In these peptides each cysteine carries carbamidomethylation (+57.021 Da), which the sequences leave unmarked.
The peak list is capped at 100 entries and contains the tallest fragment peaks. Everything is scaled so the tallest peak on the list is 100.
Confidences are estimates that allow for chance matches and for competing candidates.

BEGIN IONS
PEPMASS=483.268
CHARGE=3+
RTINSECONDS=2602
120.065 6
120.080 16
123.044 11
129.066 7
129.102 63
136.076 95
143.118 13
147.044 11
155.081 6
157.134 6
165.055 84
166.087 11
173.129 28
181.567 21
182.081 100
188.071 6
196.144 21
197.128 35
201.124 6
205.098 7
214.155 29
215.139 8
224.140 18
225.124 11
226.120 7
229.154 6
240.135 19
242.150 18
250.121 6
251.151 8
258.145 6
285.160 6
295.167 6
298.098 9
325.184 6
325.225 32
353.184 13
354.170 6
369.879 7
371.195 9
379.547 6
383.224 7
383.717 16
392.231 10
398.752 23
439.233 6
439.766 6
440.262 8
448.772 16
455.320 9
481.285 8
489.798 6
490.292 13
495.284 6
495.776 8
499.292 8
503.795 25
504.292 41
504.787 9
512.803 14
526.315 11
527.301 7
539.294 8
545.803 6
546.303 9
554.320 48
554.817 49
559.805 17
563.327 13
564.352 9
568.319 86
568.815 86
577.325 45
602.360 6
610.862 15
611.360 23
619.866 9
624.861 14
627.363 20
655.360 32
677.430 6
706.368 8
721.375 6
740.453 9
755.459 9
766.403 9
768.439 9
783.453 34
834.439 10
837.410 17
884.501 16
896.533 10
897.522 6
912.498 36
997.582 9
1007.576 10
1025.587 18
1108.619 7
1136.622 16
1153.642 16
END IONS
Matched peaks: 182.081: y1 | 295.167: y2 | 242.150: b2 | 371.195: b3 | 499.292: b4 | 783.453: b7 | 392.231: b7++ | 896.533: b8 | 448.772: b8++ | 512.803: b9++ | 1153.642: b10 | 577.325: b10++ | 224.140: b2-H2O | 225.124: b2-NH3 | 353.184: b3-H2O | 354.170: b3-NH3 | 481.285: b4-H2O | 383.224: b7-H2O++ | 383.717: b7-NH3++ | 439.766: b8-H2O++ | 440.262: b8-NH3++ | 1007.576: b9-NH3 | 503.795: b9-H2O++ | 504.292: b9-NH3++ | 1136.622: b10-NH3 | 568.319: b10-H2O++ | 568.815: b10-NH3++ | 624.861: b11-H2O++ | 214.155: a2 | 755.459: a7 | 129.066: int GA | 240.135: int EK-H2O | 258.145: int EK | 527.301: int RLQE | 136.076: imm Y
Assignment: QLEKGARLQEIY
Est. probability: 0.99
Formula: C64H106N18O20; Matched intensity: 46%; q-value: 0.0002; Species: Homo sapiens; Residues whose order the peaks leave open: Q1-L2, G5-R7

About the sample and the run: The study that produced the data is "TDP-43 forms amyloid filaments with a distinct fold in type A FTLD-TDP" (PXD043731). Organism(s): Homo sapiens. Enzyme used for proteolysis: chymotrypsin. These are HCD spectra acquired on Orbitrap Eclipse.